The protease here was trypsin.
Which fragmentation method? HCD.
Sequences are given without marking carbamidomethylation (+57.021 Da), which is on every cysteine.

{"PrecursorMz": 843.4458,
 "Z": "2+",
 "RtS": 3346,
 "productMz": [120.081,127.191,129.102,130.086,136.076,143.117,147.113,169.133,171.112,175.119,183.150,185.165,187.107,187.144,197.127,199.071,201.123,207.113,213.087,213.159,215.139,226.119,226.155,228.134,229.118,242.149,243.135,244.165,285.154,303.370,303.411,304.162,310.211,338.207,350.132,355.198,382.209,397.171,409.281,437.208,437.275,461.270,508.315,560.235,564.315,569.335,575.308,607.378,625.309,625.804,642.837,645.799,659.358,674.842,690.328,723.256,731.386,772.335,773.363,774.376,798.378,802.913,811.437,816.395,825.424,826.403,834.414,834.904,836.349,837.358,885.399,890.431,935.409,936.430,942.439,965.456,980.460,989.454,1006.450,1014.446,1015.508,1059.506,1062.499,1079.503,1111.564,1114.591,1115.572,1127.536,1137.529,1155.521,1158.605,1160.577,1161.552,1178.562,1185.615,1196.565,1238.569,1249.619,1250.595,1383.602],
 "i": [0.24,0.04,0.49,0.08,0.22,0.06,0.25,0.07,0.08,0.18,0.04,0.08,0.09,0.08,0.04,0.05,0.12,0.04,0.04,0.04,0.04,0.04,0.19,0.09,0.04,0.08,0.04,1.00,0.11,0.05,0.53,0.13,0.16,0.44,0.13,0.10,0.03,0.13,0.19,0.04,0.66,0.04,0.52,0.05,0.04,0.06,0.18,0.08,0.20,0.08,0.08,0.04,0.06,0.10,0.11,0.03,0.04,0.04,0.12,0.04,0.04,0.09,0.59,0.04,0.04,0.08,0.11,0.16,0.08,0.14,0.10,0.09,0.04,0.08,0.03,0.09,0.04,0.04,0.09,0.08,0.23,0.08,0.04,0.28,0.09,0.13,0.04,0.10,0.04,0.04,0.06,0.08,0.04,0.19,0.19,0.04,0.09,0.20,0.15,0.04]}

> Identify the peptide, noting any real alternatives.
1. [Gln->pyro-Glu]-QLIVAVNKM[Oxidation]DTTEPK, probability 99%

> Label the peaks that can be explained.
- 129.102: y1-H2O
- 130.086: y1-NH3
- 143.117: internal VA-CO
- 147.113: y1
- 171.112: internal VA
- 185.165: internal IV-CO
- 197.127: a2
- 207.113: b2-H2O
- 213.159: internal IV
- 226.155: y2-H2O
- 244.165: y2
- 285.154: internal AVN
- 310.211: a3
- 338.207: b3
- 355.198: y3-H2O
- 409.281: a4
- 437.275: b4
- 508.315: b5
- 575.308: y5
- 607.378: b6
- 625.309: y11²⁺
- 674.842: y12²⁺
- 690.328: y6
- 731.386: y13²⁺
- 773.363: y7-CH4SO
- 811.437: p-CH4SO²⁺
- 837.358: y7
- 965.456: y8
- 1015.508: y9-CH4SO
- 1079.503: y9
- 1111.564: b10
- 1160.577: y10-H2O
- 1161.552: y10-NH3
- 1178.562: y10
- 1185.615: y11-CH4SO
- 1249.619: y11

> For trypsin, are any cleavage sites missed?
The peptide has 1, after K8.